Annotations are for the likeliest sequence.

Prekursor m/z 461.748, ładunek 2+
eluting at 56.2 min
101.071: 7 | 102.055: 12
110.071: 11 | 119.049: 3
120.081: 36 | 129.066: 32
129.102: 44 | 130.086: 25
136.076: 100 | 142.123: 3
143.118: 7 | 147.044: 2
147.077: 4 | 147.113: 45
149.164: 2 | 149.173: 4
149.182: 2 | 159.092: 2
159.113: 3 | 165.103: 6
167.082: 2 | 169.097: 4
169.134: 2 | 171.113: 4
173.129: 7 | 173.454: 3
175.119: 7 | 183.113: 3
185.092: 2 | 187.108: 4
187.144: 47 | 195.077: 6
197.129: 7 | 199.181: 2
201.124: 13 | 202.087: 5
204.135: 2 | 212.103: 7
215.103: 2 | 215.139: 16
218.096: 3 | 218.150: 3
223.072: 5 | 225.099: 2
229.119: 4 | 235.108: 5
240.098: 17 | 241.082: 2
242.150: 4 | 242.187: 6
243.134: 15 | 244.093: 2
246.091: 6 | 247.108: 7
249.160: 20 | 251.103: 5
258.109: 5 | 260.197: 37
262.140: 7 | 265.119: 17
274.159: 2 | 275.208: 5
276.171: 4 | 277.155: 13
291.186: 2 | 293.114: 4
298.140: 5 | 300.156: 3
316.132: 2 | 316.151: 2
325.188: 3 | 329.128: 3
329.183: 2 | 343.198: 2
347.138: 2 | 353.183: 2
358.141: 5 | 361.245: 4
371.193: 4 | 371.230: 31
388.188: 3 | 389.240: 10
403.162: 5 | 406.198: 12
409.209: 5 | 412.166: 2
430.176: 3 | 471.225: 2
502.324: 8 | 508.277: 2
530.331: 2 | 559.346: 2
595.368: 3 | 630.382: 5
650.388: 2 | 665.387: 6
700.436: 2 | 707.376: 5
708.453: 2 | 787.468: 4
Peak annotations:
| m/z | ion |
|---|---|
| 147.113 | y1 +K |
| 260.197 | y2 +I |
| 389.240 | y3 +E |
| 502.324 | y4 +I |
| 665.387 | y5 +Y |
| 258.109 | b2 +EQ |
| 129.102 | y1-H2O |
| 130.086 | y1-NH3 |
| 242.187 | y2-H2O |
| 371.230 | y3-H2O |
| 240.098 | b2-H2O |
| 241.082 | b2-NH3 |
| 403.162 | b3-H2O |
| 102.055 | a1 |
| 388.188 | int YIE-H2O |
| 406.198 | int YIE |
| 101.071 | imm. Q |
| 136.076 | imm. Y |
Top candidate: EQYIEIK
Confidence: likely, 80%
Neutral mass: 921.481 Da

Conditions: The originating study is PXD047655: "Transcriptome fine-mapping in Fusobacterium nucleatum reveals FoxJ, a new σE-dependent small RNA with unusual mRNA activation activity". The sample material stems from Fusobacterium nucleatum subsp. nucleatum ATCC 23726. Recorded for this sample: strain: ATCC 23726; material: cells; genome: NZ_CP028109.1. Peptides were produced with trypsin as the protease. Instrument: Orbitrap Fusion (fragmentation by HCD).